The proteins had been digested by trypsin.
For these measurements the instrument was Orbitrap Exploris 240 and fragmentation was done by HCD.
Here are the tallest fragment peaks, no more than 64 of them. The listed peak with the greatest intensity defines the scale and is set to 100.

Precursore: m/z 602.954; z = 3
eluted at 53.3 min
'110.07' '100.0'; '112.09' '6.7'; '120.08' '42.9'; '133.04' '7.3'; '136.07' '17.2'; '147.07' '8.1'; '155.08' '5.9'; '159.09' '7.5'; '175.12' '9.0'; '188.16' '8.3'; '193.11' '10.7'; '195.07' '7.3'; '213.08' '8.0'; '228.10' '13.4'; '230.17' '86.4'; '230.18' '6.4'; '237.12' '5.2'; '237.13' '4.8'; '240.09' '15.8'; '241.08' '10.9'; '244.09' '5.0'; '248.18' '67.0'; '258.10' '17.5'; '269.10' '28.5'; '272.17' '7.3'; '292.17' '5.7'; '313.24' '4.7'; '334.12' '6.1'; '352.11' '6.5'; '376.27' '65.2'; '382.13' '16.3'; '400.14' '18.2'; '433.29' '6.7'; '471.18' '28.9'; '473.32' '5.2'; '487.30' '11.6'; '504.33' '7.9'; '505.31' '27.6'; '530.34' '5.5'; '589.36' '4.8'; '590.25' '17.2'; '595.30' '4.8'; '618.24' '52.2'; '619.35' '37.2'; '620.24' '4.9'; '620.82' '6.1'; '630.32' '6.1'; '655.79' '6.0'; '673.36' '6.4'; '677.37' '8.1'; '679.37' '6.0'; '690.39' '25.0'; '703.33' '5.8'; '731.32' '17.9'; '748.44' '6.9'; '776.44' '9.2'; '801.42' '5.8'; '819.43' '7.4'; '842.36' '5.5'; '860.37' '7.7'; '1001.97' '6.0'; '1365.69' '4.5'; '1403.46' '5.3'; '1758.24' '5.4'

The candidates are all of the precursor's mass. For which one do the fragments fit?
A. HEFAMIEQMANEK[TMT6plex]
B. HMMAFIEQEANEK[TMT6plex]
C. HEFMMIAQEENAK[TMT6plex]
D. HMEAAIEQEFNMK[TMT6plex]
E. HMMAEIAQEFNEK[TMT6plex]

B, i.e. HMMAFIEQEANEK[TMT6plex]. Matching b and y ions: 4 for A, 11 for B, 4 for C, 2 for D and 6 for E.

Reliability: confident
Explained peaks: 110.07 (Imm-H); 120.08 (Imm-F); 230.17 (intact tag); 240.09 (EQ-H2O internal); 244.09 (NE internal); 258.10 (EQ internal); 269.10 (b2); 334.12 (MMA internal); 376.27 (y1); 382.13 (b3-H2O); 400.14 (b3); 471.18 (b4); 487.30 (y2-H2O); 505.31 (y2); 590.25 (a5); 618.24 (b5); 619.35 (y3); 673.36 (y4-NH3); 690.39 (y4); 703.33 (a6); 731.32 (b6); 801.42 (y5-H2O); 819.43 (y5); 842.36 (b7-H2O); 860.37 (b7)